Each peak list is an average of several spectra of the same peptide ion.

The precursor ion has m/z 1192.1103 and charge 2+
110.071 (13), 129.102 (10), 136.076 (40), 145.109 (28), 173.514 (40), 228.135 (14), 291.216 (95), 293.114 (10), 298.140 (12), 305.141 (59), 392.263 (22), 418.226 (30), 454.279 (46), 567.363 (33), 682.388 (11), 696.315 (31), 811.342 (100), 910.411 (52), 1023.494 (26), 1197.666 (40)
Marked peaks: y1 +K[iTRAQ4plex] (291.216); y2 +Y (454.279); y3 +I (567.363); y4 +D (682.388); y9 (1197.666); b1 +[iTRAQ4plex]-C[Carbamidomethyl] (305.141); b2 +I (418.226); b4 +YD (696.315); b5 +D (811.342); b6 +V (910.411); b7 +L (1023.494); imm. Y (136.076); cleaved tag (145.109)
Peptide call: [iTRAQ4plex]-C[Carbamidomethyl]IYDDVLYPAFLSDIYK[iTRAQ4plex], 99%
Elemental formula: C107[13C]6H167N21[15N]2O31S
Share of listed intensity explained: 83%
Backbone bonds with an ion: 11 of 16
Residues whose order the peaks leave open: Y3-D4, P9-S13

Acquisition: Derived from Plasmodium falciparum. The experiment used HCD for fragmentation.